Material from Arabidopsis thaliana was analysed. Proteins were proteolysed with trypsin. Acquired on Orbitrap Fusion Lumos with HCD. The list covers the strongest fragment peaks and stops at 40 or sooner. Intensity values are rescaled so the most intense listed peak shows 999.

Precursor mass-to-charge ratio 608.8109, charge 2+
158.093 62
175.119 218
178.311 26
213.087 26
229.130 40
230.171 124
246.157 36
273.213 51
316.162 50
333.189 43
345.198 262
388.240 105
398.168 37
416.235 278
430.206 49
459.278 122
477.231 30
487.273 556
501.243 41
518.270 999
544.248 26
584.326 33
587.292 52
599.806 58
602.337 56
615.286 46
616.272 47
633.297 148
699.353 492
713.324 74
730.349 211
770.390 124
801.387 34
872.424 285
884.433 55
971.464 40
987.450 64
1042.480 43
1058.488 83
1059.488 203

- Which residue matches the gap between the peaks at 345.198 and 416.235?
  The spacing comes out at 71.037. That corresponds to alanine (A), residue mass 71.037.

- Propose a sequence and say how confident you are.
  (+229.16)-DAAPN(+0.98)ANSAR (99%)

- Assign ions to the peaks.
  y1-NH3 at 158.093; y1 at 175.119; int. PN(+0.98) at 213.087; y2-NH3 at 229.130; whole tag at 230.171; y2 at 246.157; y3-NH3 at 316.162; y3 at 333.189; b1 at 345.198; a2 at 388.240; int. PN(+0.98)AN at 398.168; b2 at 416.235; y4-NH3 at 430.206; a3 at 459.278; b3 at 487.273; y5-NH3 at 501.243; y5 at 518.270; b4 at 584.326; precursor-H2O(2+) at 599.806; y6-H2O at 615.286; y6-NH3 at 616.272; y6 at 633.297; b5 at 699.353; y7-NH3 at 713.324; y7 at 730.349; b6 at 770.390; y8 at 801.387; y9 at 872.424; b7 at 884.433; b8 at 971.464

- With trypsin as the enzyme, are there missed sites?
  No missed sites.

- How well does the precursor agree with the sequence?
  theoretical_mz=608.8096; error=+2.1 ppm.

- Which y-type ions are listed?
  y1, y2, y3, y5, y6, y7, y8 and y9.